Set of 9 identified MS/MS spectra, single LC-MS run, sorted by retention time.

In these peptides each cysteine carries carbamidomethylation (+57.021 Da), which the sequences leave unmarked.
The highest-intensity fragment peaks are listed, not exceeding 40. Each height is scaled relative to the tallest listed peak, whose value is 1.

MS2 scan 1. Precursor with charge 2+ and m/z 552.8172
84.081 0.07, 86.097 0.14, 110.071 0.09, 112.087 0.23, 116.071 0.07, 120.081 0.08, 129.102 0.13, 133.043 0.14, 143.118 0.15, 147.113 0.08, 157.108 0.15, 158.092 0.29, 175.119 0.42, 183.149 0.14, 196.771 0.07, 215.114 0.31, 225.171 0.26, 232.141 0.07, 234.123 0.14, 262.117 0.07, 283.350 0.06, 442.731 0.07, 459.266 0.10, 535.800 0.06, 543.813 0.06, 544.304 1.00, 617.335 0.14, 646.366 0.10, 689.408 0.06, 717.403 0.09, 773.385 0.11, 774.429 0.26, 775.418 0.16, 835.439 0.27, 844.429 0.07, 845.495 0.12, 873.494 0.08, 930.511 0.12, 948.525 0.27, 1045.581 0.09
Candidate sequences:
- RLGGYVAGVGR (confidence 99%)
Annotation: y1+ = 175.119; y2+ = 232.141; y5+ = 459.266; y9+ = 835.439; y10+ = 948.525; b6+ = 646.366; b7+ = 717.403; b8+ = 774.429; b9+ = 873.494; b10+ = 930.511; y1-H2O+ = 157.108; y1-NH3+ = 158.092; y2-NH3+ = 215.114; a7+ = 689.408; a9+ = 845.495; p-H2O++ = 543.813; p-NH3++ = 544.304; imm(L/I) = 86.097; imm(R-NH3) = 112.087

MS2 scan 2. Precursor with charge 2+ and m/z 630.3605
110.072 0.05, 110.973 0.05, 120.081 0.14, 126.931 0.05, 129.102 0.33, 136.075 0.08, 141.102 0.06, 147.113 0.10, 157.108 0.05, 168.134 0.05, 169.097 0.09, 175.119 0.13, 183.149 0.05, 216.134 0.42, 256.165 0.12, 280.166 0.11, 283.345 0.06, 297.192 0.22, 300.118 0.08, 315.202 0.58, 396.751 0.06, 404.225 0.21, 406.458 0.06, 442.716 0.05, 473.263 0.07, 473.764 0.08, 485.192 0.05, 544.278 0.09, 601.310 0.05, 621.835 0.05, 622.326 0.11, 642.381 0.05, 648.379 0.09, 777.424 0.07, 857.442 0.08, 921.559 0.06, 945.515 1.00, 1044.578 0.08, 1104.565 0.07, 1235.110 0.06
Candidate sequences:
- SKVPAEFVVQR (confidence 99%)
Annotation: y1+ = 175.119; y5+ = 648.379; y6+ = 777.424; y8+ = 945.515; y8++ = 473.263; y9+ = 1044.578; b2+ = 216.134; b3+ = 315.202; y1-H2O+ = 157.108; b3-H2O+ = 297.192; internal PA-CO = 141.102; internal PA = 169.097; internal PAEFV = 544.278; imm(F) = 120.081; y8++ iso1 = 473.764

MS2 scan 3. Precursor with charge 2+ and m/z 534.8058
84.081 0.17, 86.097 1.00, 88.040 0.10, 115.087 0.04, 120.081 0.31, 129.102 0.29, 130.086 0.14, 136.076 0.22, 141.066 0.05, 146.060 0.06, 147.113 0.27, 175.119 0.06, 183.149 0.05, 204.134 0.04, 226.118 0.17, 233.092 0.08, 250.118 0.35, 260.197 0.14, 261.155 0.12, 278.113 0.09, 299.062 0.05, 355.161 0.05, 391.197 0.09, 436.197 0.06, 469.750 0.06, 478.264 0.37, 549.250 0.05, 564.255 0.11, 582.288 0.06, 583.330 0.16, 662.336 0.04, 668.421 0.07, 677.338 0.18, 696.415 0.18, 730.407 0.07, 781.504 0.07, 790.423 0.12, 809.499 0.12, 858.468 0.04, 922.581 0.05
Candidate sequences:
- IPQENLLNK (confidence 99%)
Annotation: y1+ = 147.113; y2+ = 261.155; y6+ = 730.407; y7+ = 858.468; y8++ = 478.264; b5+ = 582.288; y1-H2O+ = 129.102; y1-NH3+ = 130.086; y8-NH3++ = 469.750; a2+ = 183.149; internal PQE = 355.161; imm(K-NH3) = 84.081; imm(L/I) = 86.097
Likely also present: RAQLNIILK (2+), giving y2+ = 260.197; b5+ = 583.330; b6+ = 696.415; b7+ = 809.499; b8+ = 922.581

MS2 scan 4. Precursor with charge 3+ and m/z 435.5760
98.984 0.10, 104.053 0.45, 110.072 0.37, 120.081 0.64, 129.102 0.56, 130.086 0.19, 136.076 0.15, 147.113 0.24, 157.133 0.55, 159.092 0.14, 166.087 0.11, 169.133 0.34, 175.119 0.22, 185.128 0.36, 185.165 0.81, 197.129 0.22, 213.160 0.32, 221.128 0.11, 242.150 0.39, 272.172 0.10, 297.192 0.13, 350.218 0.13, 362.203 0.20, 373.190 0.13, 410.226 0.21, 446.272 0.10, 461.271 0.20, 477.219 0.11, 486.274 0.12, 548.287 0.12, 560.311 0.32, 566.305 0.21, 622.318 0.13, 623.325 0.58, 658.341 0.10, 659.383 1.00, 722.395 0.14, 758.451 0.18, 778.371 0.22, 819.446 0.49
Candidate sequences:
- IALGMPVGPNAHK (confidence 99%)
Annotation: y1+ = 147.113; y5+ = 566.305; y6+ = 623.325; y7+ = 722.395; y8+ = 819.446; y8++ = 410.226; b2+ = 185.128; b5+ = 486.274; y1-H2O+ = 129.102; y1-NH3+ = 130.086; a2+ = 157.133; internal ALG = 242.150; internal ALGM = 373.190; imm(M) = 104.053; imm(H) = 110.072
Likely also present: IVVNLTGR (2+), giving y1+ = 175.119; b2+ = 213.160; y4+ = 446.272; y5+ = 560.311; y6+ = 659.383; y7+ = 758.451

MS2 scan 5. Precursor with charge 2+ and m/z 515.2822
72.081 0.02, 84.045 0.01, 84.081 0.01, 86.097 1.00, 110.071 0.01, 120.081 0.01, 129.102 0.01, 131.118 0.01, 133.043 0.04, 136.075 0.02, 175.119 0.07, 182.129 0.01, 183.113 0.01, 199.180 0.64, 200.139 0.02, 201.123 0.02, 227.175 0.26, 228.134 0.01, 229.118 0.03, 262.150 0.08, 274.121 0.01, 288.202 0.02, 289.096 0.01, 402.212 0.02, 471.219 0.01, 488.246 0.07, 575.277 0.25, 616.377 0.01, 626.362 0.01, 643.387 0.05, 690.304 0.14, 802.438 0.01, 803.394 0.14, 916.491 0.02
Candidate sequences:
- LLLDSPESR (confidence 99%)
Annotation: y1+ = 175.119; y2+ = 262.150; y4+ = 488.246; y5+ = 575.277; y6+ = 690.304; y7+ = 803.394; b2+ = 227.175; y4-NH3+ = 471.219; a2+ = 199.180; internal LD-CO = 201.123; internal LD = 229.118; imm(E-H2O) = 84.045; imm(L/I) = 86.097

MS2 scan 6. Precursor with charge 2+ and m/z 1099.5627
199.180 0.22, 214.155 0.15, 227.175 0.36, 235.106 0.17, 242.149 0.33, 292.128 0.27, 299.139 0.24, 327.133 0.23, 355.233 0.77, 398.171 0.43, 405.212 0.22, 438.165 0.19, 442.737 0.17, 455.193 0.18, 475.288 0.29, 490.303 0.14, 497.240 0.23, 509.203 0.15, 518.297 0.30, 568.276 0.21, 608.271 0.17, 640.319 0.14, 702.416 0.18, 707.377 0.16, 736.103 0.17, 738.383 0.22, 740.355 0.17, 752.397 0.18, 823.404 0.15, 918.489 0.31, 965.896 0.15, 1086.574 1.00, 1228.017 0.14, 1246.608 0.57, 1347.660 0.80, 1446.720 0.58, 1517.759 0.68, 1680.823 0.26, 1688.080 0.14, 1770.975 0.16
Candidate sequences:
- ILQYYAVTCPASEQVQTVK (confidence 99%)
Annotation: y4+ = 475.288; y6+ = 702.416; y8+ = 918.489; y10+ = 1086.574; y11+ = 1246.608; y12+ = 1347.660; y13+ = 1446.720; y14+ = 1517.759; y15+ = 1680.823; b2+ = 227.175; b3+ = 355.233; b4+ = 518.297; b6+ = 752.397; a2+ = 199.180; a4+ = 490.303; internal LQ-CO = 214.155; internal YA = 235.106; internal LQ = 242.149; internal QY = 292.128; internal YY-CO = 299.139; internal YY = 327.133; internal YYA = 398.171; internal LQY = 405.212; internal QYY = 455.193; internal YYAV = 497.240; internal LQYY = 568.276

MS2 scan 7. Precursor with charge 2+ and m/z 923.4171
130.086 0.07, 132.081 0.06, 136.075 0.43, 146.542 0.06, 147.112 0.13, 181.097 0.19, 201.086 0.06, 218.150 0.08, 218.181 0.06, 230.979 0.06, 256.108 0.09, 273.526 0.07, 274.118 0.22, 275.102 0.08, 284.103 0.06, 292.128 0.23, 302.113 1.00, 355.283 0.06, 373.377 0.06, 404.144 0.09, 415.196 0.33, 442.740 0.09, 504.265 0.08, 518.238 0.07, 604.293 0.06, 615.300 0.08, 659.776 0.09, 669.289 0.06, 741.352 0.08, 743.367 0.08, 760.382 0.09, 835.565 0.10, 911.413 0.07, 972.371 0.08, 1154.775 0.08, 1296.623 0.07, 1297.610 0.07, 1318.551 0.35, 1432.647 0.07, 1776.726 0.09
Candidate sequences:
- DWILPSDYDHADAEAK (confidence 90%)
Annotation: y1+ = 147.112; y2+ = 218.150; y6+ = 604.293; y7+ = 741.352; y12+ = 1318.551; y12++ = 659.776; b2+ = 302.113; b3+ = 415.196; y1-NH3+ = 130.086; b2-H2O+ = 284.103; a2+ = 274.118; internal AE = 201.086; imm(Y) = 136.075

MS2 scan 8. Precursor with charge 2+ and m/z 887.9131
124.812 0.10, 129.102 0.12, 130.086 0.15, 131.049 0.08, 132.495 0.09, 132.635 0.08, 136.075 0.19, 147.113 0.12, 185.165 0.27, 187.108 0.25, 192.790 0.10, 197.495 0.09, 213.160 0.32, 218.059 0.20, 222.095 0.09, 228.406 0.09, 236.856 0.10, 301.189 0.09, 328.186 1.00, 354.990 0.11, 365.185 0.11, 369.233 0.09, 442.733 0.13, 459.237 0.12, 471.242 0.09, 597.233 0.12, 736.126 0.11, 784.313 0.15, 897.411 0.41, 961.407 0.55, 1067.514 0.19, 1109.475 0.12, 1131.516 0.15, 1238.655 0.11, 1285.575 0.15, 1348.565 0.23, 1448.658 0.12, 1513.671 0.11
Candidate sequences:
- VLDVGCGIGGGDFYM[Oxidation]AK (confidence 90%)
Annotation: y1+ = 147.113; y3+ = 365.185; y9+ = 961.407; y11+ = 1131.516; y13+ = 1348.565; b2+ = 213.160; b3+ = 328.186; y1-H2O+ = 129.102; y1-NH3+ = 130.086; y3-CH4SO+ = 301.189; y9-CH4SO+ = 897.411; y11-CH4SO+ = 1067.514; a2+ = 185.165; internal GC = 218.059; imm(Y) = 136.075

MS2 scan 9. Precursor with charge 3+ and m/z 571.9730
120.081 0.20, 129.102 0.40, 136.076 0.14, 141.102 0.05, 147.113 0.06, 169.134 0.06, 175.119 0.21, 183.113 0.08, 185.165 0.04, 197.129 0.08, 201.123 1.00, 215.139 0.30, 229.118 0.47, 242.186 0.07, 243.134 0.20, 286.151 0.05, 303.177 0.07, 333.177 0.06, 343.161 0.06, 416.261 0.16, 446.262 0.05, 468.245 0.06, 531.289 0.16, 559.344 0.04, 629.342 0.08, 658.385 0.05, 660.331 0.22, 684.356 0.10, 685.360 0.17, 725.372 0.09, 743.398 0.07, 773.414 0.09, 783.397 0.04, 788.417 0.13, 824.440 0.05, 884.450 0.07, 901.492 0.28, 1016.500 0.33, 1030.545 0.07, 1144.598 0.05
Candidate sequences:
- DLVELKDQLEDIQR (confidence 99%)
Annotation: y1+ = 175.119; y2+ = 303.177; y3+ = 416.261; y4+ = 531.289; y5+ = 660.331; y6+ = 773.414; y8+ = 1016.500; y9+ = 1144.598; y10++ = 629.342; y12++ = 743.398; b2+ = 229.118; y2-NH3+ = 286.151; y7-NH3+ = 884.450; a2+ = 201.123; internal EL-CO = 215.139; internal LK = 242.186; internal EL = 243.134

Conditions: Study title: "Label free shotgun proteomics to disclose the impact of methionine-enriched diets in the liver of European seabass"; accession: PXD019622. Taxon: Dicentrarchus labrax. The protease used was trypsin. Spectra were acquired on Q Exactive.